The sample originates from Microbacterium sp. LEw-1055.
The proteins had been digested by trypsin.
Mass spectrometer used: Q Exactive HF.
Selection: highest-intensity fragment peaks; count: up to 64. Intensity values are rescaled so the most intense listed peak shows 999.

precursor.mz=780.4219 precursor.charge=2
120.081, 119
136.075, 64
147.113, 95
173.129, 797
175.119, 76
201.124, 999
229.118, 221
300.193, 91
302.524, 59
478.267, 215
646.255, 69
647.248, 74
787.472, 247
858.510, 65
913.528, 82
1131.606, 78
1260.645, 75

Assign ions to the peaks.
| m/z | ion |
|---|---|
| 147.113 | y1 |
| 173.129 | a2 |
| 201.124 | b2 |
| 229.118 | internal VE |
| 300.193 | b3 |
| 478.267 | y4 |
| 787.472 | y7 |
| 858.510 | y8 |
| 1131.606 | y11 |
| 1260.645 | y12 |

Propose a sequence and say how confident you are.
SLVEGTDAPLVSLMK (99%)

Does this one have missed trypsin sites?
Missed cleavages: none.

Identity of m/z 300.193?
m/z 300.193 is identified as b3, representing the first 3 residues (SLV), charge 1+.